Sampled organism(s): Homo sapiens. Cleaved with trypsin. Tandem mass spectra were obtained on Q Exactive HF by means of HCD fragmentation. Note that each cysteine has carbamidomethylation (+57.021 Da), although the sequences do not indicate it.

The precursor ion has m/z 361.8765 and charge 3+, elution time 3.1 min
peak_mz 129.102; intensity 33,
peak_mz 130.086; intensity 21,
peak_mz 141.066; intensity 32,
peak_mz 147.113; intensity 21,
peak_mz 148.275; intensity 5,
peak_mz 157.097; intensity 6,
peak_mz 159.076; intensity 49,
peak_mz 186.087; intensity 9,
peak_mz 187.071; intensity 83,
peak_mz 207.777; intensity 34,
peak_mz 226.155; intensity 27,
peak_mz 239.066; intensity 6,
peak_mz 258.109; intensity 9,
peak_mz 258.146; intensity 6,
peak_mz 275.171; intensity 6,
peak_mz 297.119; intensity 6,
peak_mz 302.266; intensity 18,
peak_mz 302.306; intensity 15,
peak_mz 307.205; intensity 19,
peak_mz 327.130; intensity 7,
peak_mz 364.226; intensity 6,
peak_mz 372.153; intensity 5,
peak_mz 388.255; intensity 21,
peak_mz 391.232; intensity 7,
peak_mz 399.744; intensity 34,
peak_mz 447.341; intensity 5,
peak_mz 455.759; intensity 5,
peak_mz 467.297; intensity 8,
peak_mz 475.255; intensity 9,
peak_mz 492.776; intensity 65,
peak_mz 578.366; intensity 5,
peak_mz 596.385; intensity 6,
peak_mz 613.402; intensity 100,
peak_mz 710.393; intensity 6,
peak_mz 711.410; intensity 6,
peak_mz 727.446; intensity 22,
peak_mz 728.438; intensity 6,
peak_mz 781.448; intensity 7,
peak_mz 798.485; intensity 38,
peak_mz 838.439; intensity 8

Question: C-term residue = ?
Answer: The residue is lysine (K).

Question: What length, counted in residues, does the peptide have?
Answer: Residue count: 10.

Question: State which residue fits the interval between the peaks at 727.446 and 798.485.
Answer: The separation is 71.039, consistent with alanine (A) at residue mass 71.037.

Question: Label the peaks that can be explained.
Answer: y1 +K 147.113, y2 +Q 275.171, y3 +L 388.255, y5 +PK 613.402, y5(2+) 307.205, y6 +N 727.446, y6(2+) 364.226, y7 +A 798.485, y7(2+) 399.744, y9(2+) +GE 492.776, b2 +VG 157.097, y1-17 130.086, y7-17(2+) 391.232, a2 129.102, a3 258.146, internal GE-28 159.076, internal AN 186.087, internal GE 187.071, internal PK 226.155, internal GEA 258.109, internal GEAN 372.153, internal PKLQ 467.297

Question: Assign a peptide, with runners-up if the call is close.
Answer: VGEANPKLQK
Assignment confidence: firm

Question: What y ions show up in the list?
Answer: y1, y2, y3, y5, y6, y7 and y9.

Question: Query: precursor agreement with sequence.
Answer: A theoretical m/z of 361.8767 puts the error at -0.7 ppm.